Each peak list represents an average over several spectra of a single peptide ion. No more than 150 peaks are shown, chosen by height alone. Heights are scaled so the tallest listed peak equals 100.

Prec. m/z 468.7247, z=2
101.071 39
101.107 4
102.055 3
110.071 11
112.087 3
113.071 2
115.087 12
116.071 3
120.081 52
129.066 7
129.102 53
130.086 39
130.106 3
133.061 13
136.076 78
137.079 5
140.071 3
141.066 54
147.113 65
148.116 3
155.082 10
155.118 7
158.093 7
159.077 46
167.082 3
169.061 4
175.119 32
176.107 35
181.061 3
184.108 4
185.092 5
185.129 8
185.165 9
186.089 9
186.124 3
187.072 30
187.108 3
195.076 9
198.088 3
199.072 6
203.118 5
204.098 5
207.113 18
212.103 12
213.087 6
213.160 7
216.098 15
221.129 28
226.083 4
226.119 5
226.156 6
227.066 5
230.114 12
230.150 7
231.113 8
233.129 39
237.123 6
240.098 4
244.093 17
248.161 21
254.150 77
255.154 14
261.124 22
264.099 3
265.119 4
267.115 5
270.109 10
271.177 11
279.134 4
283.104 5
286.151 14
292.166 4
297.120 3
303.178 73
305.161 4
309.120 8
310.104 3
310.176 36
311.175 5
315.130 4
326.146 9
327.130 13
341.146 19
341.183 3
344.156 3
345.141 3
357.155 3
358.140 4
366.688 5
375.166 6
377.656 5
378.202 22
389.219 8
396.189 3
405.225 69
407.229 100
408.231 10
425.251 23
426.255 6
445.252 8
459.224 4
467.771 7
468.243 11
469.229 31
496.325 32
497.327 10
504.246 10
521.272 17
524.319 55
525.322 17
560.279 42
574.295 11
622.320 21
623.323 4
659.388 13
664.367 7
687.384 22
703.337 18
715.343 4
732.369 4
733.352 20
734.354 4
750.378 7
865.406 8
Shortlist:
1) ADQTNPYK, 99%
Modified residues: none
Protein's organism: Escherichia coli
Residues whose order the peaks leave open: none
Fragment matches:
mz,ion
101.07,imm Q
101.11,imm K
129.10,y1-H2O
130.09,y1-NH3
130.11,y1-H2O iso1
136.08,imm Y
137.08,imm Y iso1
147.11,y1
148.12,y1 iso1
159.08,a2
169.06,b2-H2O
187.07,b2
292.17,y2-H2O
297.12,b3-H2O
310.18,y2
311.18,y2 iso1
315.13,b3
326.15,int. QTN-H2O
327.13,int. DQT-H2O
344.16,int. QTN
345.14,int. DQT
366.69,y6-H2O++
375.17,int. NPY
389.22,y3-H2O
407.23,y3
408.23,y3 iso1
504.25,y4-NH3
521.27,y4
622.32,y5
623.32,y5 iso1
732.37,y6-H2O
733.35,y6-NH3
734.35,y6-NH3 iso1
750.38,y6
865.41,y7

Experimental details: Organism(s): Escherichia coli. Spectra were acquired by HCD fragmentation.